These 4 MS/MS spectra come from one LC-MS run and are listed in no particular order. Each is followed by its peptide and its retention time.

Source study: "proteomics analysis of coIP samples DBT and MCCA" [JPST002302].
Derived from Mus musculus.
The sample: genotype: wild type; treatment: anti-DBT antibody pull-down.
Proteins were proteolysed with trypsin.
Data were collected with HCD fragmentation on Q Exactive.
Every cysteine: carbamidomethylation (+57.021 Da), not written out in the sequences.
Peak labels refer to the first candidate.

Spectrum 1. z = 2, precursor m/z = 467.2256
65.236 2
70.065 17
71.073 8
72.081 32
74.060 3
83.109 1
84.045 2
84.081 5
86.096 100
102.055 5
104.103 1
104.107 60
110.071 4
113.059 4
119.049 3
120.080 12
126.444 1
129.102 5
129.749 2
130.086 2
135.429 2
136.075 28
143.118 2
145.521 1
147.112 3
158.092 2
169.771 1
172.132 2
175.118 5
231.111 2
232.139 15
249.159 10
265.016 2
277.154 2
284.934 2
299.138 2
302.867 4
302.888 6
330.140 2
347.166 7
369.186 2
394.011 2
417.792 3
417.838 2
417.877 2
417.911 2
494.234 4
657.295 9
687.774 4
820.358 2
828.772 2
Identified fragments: {"y1": 175.118, "y2": 232.139, "y3": 347.166, "y4": 494.234, "y5": 657.295, "y6": 820.358, "b2": 277.154, "y1-NH3": 158.092, "y3-NH3": 330.140, "a2": 249.159, "imm(L/I)": 86.096, "imm(F)": 120.080, "imm(Y)": 136.075}
Candidate sequences:
1. LYYFN[Deamidated]GR | 99%
Eluted at 21.2 min

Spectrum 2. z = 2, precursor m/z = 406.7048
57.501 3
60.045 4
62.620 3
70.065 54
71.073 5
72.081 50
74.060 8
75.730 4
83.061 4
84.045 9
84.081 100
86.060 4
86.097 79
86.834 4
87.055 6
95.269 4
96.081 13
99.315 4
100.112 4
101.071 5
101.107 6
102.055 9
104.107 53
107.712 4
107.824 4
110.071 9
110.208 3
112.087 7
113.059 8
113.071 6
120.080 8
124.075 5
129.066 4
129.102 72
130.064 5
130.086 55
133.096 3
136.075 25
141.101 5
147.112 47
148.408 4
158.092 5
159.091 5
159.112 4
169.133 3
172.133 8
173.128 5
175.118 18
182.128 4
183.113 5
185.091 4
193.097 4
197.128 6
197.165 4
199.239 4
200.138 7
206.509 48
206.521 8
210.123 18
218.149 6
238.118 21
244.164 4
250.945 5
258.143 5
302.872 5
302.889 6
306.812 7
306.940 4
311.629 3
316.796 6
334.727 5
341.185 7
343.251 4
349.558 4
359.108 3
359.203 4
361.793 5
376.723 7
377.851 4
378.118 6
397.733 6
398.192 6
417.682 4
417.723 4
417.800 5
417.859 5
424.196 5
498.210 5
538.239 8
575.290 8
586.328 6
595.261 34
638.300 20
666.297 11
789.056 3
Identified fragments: {"y1": 147.112, "y2": 218.149, "y6": 575.290, "b1": 124.075, "b2": 238.118, "b3": 424.196, "b5": 538.239, "b6": 595.261, "b7": 666.297, "y1-H2O": 129.102, "y1-NH3": 130.086, "y2-H2O": 200.138, "y3-NH3": 258.143, "a1": 96.081, "a2": 210.123, "a7": 638.300, "precursor-NH3²⁺": 398.192, "imm(P)": 70.065, "imm(K-NH3)": 84.081, "imm(N)": 87.055, "imm(K)": 101.107, "imm(W)": 159.091}
Candidate sequences:
1. [Delta:H(2)C(2)]-PNWGGGAK | 90%
Eluted at 9.5 min

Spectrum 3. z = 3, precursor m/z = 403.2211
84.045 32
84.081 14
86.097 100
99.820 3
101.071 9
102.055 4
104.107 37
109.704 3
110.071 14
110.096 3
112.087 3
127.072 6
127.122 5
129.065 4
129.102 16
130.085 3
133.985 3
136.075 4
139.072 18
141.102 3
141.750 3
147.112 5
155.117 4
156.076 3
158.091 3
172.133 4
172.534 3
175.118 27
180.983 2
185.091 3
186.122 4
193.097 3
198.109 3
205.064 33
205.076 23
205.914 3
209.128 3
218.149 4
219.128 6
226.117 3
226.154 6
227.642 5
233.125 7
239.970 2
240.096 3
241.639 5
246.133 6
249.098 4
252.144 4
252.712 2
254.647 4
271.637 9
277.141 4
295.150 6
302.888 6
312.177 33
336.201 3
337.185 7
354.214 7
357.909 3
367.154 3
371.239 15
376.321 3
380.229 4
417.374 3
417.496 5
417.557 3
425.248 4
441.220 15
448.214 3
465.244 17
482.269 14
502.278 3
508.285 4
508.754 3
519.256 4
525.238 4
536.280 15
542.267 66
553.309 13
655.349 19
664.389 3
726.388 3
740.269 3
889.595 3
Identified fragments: {"y1": 175.118, "y2": 312.177, "y3": 441.220, "y4": 542.267, "y4²⁺": 271.637, "y5": 655.349, "y6": 726.388, "b1": 155.117, "b2": 226.154, "b3": 354.214, "b4": 482.269, "b4²⁺": 241.639, "b5": 553.309, "y1-NH3": 158.091, "y2-NH3": 295.150, "y4-NH3": 525.238, "b2-NH3": 209.128, "b3-H2O": 336.201, "b3-NH3": 337.185, "b4-NH3": 465.244, "b4-NH3²⁺": 233.125, "b5-NH3": 536.280, "a1": 127.122, "imm(E-H2O)": 84.045, "imm(K-NH3)": 84.081, "imm(L/I)": 86.097, "imm(Q)": 101.071, "imm(E)": 102.055, "imm(H)": 110.071, "imm(R-NH3)": 112.087}
Candidate sequences:
1. [Delta:H(2)C(2)]-KAQQAITEHR | 90%
Eluted at 5.9 min

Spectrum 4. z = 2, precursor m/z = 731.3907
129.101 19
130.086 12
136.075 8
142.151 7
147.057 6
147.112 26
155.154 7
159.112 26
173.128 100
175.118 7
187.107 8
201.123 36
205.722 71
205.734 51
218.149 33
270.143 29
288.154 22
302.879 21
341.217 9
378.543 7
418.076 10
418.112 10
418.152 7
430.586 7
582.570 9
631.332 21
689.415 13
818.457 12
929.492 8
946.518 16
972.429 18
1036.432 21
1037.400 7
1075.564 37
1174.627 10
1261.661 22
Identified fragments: {"y1": 147.112, "y2": 218.149, "y6": 689.415, "y7": 818.457, "y8": 946.518, "y9": 1075.564, "y10": 1174.627, "y11": 1261.661, "y11²⁺": 631.332, "b2": 201.123, "b3": 288.154, "y1-H2O": 129.101, "y1-NH3": 130.086, "y8-NH3": 929.492, "b3-H2O": 270.143, "a2": 173.128, "int SV-CO": 159.112, "int SV": 187.107}
Candidate sequences:
1. SISVQ[Deamidated]QEKETIAK | 98%
Eluted at 12.5 min